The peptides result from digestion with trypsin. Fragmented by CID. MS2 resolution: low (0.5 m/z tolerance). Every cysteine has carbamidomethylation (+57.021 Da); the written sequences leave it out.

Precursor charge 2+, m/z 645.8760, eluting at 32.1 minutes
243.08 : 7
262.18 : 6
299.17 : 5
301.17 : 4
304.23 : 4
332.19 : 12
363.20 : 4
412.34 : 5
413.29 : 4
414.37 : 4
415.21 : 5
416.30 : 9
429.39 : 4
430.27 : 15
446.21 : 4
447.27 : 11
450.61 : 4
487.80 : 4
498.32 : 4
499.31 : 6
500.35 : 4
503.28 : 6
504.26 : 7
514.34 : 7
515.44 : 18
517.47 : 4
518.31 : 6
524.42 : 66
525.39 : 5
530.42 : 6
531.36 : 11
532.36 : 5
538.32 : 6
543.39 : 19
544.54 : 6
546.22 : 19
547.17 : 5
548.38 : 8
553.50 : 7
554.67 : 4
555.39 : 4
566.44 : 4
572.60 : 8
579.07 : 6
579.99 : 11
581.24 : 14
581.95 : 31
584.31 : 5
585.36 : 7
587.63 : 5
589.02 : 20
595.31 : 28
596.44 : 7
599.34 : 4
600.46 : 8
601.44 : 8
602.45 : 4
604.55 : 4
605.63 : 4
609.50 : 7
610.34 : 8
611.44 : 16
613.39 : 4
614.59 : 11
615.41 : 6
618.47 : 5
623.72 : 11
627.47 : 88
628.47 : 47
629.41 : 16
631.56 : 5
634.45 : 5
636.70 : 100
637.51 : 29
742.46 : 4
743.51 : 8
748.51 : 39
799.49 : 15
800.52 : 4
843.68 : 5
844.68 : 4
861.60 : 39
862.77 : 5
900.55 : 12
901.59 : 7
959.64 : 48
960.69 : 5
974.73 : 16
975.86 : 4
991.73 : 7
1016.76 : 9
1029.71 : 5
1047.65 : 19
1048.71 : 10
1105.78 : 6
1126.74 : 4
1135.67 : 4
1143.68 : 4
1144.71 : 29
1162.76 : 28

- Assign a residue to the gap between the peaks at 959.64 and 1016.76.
  It works out to 57.12, which fits glycine (G) (residue mass 57.02).

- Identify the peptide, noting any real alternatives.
  KGMLLVTTDGKK
Assignment confidence: firm

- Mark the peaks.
  precursor-H2O++ (636.70); b9 (959.64); y7 (748.51); y8 (861.60); y11++ (581.95); b11 (1144.71); y11 (1162.76); b5 (543.39); a5 (515.44); y9 (974.73); b4 or y4-NH3 (430.27); y3 (332.19); y4 (447.27); y5-NH3 (531.36); b10 (1016.76); y5 (548.38); b7 (743.51); y10 (1105.78); b5 iso1 (544.54); y5-H2O (530.42); b4-H2O (412.34); b3-H2O (299.17); b9 iso1 (960.69); y8 iso1 (862.77); y5-NH3 iso1 (532.36); y4-H2O (429.39); b11-H2O (1126.74); y9 iso1 (975.86)

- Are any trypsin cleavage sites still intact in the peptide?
  missed=2; after K1 and K11.

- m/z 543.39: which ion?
  m/z 543.39 is labelled b5, which refers to the first 5 residues (KGMLL), charge 1+.